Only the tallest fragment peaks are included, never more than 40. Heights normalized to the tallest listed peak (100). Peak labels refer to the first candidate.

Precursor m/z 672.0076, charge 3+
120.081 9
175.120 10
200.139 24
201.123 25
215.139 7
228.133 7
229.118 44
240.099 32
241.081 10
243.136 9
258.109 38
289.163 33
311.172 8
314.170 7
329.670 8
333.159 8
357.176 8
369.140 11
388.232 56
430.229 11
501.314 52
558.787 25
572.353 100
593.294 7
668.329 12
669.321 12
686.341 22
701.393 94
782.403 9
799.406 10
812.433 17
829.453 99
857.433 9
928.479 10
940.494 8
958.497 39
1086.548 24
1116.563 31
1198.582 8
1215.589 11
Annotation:
175.120 y1 +R
289.163 y2 +N
388.232 y3 +V
501.314 y4 +L
572.353 y5 +A
701.393 y6 +E
829.453 y7 +Q
958.497 y8 +E
1086.548 y9 +Q
1215.589 y10 +E
229.118 b2 +VE
686.341 b6
928.479 b8 +LE
812.433 y7-NH3
940.494 y8-H2O
1198.582 y10-NH3
668.329 b6-H2O
669.321 b6-NH3
782.403 b7-NH3
201.123 a2
215.139 int TL
240.099 int EQ-H2O
243.136 int EL
258.109 int EQ
314.170 int EAL
357.176 int LEN
Possible sequences:
- VELENTLEQEQEALVNR, 0.99
Molecular formula: C84H140N24O33 | Cleavages seen: 12 of 16 | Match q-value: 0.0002 | Precursor neutral mass: 2013.001 Da | Stretches of unproven order: V1-E2, L3-T6

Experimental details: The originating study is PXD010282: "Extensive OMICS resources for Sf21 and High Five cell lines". Species listed for the study: Spodoptera frugiperda and Trichoplusia ni. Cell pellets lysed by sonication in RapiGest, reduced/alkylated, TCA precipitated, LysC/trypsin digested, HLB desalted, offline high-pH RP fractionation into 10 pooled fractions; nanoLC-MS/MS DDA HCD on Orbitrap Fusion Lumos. Sample details: strain: High Five; material: cells; extract: tryptic peptides, high pH reversed-phase prefractionated; method: MaxQuant Andromeda peak list, HCD FTMS. Digestion protease: trypsin. Peaks come from MaxQuant's processed lists, in which most multiply charged fragments are given as 1+.